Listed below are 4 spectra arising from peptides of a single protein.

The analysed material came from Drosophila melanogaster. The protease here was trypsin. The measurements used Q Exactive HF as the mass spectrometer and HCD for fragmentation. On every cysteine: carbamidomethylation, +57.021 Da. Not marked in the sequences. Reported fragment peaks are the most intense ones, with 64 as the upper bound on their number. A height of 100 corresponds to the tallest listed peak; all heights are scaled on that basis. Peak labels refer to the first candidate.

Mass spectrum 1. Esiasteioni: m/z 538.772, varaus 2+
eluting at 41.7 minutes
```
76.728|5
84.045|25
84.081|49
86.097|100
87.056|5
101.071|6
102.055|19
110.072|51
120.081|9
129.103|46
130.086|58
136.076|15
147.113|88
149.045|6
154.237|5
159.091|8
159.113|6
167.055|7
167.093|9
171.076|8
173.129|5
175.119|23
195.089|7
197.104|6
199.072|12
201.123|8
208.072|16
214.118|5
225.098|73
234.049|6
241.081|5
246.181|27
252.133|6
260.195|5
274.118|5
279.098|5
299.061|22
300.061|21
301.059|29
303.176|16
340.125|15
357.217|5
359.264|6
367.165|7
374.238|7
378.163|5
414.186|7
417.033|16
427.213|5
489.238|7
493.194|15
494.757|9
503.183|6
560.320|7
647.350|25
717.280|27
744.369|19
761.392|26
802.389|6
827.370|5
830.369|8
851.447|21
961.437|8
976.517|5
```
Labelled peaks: 147.113 = y1 | 130.086 = y1-NH3 | 84.081 = imm K-NH3 | 129.103 = y1-H2O | 246.181 = y2 | 761.392 = y6 | 647.350 = y5 | 84.045 = imm E-H2O | 102.055 = a1 | 744.369 = y6-NH3 | 199.072 = b2-H2O | 159.091 = imm W | 560.320 = y4 | 374.238 = y3 | 101.071 = imm Q | 87.056 = imm N
Best candidate: ESVNSWQVK
Conf.: high

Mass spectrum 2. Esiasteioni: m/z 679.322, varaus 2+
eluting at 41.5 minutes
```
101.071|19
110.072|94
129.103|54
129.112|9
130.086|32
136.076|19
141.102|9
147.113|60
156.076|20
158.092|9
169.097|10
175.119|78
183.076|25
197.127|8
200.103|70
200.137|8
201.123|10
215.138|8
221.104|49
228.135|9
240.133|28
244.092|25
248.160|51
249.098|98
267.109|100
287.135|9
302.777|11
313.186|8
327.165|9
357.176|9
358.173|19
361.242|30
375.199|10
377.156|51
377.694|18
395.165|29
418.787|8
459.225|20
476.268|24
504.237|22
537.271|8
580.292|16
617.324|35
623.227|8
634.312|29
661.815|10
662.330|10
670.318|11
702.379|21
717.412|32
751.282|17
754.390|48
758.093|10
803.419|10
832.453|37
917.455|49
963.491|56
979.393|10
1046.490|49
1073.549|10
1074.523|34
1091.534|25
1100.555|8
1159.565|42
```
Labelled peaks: 267.109 = b2 | 249.098 = b2-H2O | 110.072 = imm H | 147.113 = y1 | 963.491 = y9 | 129.103 = y1-H2O | 377.156 = b3-H2O | 248.160 = y2 | 832.453 = y8 | 1074.523 = y10-NH3 | 130.086 = y1-NH3 | 717.412 = y7 | 361.242 = y3 | 395.165 = b3 | 244.092 = internal-DGA | 1091.534 = y10 | 476.268 = y4 | 101.071 = imm Q | 751.282 = b7-H2O | 670.318 = precursor-H2O++ | 979.393 = b9-H2O | 1073.549 = y10-H2O | 357.176 = internal-DGAL | 215.138 = internal-LT | 623.227 = b5-H2O | 537.271 = y10-H2O++ | 197.127 = internal-LT-H2O
Best candidate: EHQMDGALDLTK
Conf.: high
Apparently also in the isolation window: AQLEYHLEAER [z=2] - 175.119 = y1 | 200.103 = b2 | 313.186 = b3 | 375.199 = y3 | 504.237 = y4 | 617.324 = y5 | 1046.490 = y8 | 1159.565 = y9

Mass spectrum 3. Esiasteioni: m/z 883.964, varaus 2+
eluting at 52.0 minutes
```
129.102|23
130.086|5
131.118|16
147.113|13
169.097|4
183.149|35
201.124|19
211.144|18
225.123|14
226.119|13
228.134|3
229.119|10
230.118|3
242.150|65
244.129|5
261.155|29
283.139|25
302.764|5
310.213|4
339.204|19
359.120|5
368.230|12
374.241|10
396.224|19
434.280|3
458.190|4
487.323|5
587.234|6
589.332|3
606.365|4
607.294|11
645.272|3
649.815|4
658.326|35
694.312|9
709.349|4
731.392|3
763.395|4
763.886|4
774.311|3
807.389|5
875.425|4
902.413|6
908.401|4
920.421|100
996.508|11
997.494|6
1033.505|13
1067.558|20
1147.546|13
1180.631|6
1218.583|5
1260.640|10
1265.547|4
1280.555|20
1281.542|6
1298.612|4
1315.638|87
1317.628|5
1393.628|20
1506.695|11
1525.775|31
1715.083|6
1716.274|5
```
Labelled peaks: 920.421 = y8 | 1315.638 = y12 | 242.150 = b2 | 183.149 = internal-PL-CO | 658.326 = y12++ | 1525.775 = y14 | 283.139 = internal-PAN | 129.102 = y1-H2O | 396.224 = internal-LPAN | 339.204 = b3 | 211.144 = internal-PL | 225.123 = b2-NH3 | 226.119 = internal-QP | 1033.505 = y9 | 1147.546 = y10 | 147.113 = y1 | 607.294 = y5 | 902.413 = y8-H2O | 1218.583 = y11 | 130.086 = y1-NH3 | 169.097 = internal-PA | 1298.612 = y12-NH3 | 763.395 = y14++ | 649.815 = y12-NH3++ | 606.365 = internal-PLPANL | 645.272 = internal-PTDTET | 434.280 = b4-H2O | 228.134 = internal-NL
Best candidate: LQPLPANLPTDTETEK
Conf.: high

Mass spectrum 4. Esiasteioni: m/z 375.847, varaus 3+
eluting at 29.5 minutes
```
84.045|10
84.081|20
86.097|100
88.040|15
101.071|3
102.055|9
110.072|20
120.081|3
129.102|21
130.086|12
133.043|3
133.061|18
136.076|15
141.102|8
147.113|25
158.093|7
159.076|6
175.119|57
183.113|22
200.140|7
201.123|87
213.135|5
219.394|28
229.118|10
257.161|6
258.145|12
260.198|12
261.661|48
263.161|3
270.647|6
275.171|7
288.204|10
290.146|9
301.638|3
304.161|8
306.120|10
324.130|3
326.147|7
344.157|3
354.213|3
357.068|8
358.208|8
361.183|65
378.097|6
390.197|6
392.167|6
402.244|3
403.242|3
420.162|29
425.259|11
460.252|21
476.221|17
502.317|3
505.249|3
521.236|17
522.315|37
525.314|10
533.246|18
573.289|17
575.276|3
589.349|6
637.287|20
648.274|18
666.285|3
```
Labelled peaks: 86.097 = imm L/I | 361.183 = y3 | 175.119 = y1 | 420.162 = b4-H2O | 460.252 = y4 | 110.072 = imm H | 533.246 = b5-H2O | 648.274 = b6-H2O | 88.040 = imm D | 306.120 = b3-H2O | 84.045 = imm E-H2O | 102.055 = a1 | 304.161 = y2 | 158.093 = y1-NH3 | 159.076 = a2 | 324.130 = b3 | 666.285 = b6 | 575.276 = y5 | 344.157 = y3-NH3
Best candidate: EGHNLDVGER
Conf.: high

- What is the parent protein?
  [F-actin]-monooxygenase Mical (Mical, Q86BA1).